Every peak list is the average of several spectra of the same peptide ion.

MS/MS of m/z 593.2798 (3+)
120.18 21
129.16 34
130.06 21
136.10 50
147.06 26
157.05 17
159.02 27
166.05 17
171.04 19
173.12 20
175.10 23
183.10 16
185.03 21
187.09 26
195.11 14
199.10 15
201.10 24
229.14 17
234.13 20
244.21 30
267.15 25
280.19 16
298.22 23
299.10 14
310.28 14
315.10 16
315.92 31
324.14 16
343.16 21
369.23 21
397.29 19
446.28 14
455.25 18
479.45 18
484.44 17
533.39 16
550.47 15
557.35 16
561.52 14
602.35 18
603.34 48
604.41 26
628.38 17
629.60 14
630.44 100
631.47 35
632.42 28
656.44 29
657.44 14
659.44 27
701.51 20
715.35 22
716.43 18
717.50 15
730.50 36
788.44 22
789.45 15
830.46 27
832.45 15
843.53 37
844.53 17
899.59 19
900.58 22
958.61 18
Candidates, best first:
1. GEHMFLDC[Carbamidomethyl]SAPSLVSK (firm)
Mods: carbamidomethylation on C8; Molecular formula: C76H120N20O25S2; Intensity explained: 35%
Identified fragments: 147.06 (y(1)); 234.13 (y(2)); 446.28 (y(4)); 533.39 (y(5)); 267.15 (y(5)++); 630.44 (y(6)); 315.92 (y(6)++); 701.51 (y(7)); 788.44 (y(8)); 187.09 (b(2)); 324.14 (b(3)); 455.25 (b(4)); 602.35 (b(5)); 715.35 (b(6)); 830.46 (b(7)); 129.16 (y(1)-H2O); 120.18 (immonium F); 631.47 (y(6) iso1); 789.45 (y(8) iso1)

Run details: Sample organism: Zea mays. Precursor fragmentation: HCD. Fragment masses are of low resolution, good to about 0.5 m/z.